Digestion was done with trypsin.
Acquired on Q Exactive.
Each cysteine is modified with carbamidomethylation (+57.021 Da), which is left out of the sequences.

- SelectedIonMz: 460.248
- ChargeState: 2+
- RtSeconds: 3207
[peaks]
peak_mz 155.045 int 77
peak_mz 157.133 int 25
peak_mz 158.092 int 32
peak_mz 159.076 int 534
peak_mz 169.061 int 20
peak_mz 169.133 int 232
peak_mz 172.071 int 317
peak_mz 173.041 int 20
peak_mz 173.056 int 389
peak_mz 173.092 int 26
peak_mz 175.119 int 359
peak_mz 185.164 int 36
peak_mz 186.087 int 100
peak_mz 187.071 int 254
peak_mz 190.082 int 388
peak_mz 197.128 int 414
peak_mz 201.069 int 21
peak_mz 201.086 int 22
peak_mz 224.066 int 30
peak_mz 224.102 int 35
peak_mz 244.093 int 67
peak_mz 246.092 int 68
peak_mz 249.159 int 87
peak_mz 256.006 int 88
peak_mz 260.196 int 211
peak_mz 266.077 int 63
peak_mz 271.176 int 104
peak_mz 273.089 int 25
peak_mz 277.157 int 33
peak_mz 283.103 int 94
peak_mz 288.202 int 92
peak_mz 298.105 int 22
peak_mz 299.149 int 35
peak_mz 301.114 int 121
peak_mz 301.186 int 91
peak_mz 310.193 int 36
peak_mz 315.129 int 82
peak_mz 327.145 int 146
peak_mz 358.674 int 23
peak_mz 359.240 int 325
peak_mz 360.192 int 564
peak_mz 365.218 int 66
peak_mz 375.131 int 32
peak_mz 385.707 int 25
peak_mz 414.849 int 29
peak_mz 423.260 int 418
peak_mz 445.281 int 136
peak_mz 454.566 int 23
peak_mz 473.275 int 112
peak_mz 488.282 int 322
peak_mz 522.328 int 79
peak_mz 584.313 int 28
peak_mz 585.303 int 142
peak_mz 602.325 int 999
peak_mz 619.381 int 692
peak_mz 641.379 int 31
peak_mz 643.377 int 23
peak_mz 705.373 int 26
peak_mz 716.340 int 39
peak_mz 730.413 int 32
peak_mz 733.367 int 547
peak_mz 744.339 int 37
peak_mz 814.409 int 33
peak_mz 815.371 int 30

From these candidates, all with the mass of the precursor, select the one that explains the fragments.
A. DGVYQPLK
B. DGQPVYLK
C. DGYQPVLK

Answer: B
Looking at matched b and y ions, we get 2 for A, 7 for B and 2 for C.

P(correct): 99%
Ions assigned: 155.045 is b2-18, 173.056 is b2, 260.196 is y2, 283.103 is b3-18, 301.114 is b3, 310.193 is y5(2+), 360.192 is PVY internal, 423.260 is y3, 473.275 is PVYL internal, 522.328 is y4, 619.381 is y5, 730.413 is y6-17
Probable co-eluting peptide: DAMNEALR, 2+, precursor 460.22. Ions: 175.119 is y1, 187.071 is b2, 288.202 is y2, 359.240 is y3, 488.282 is y4, 602.325 is y5, 733.367 is y6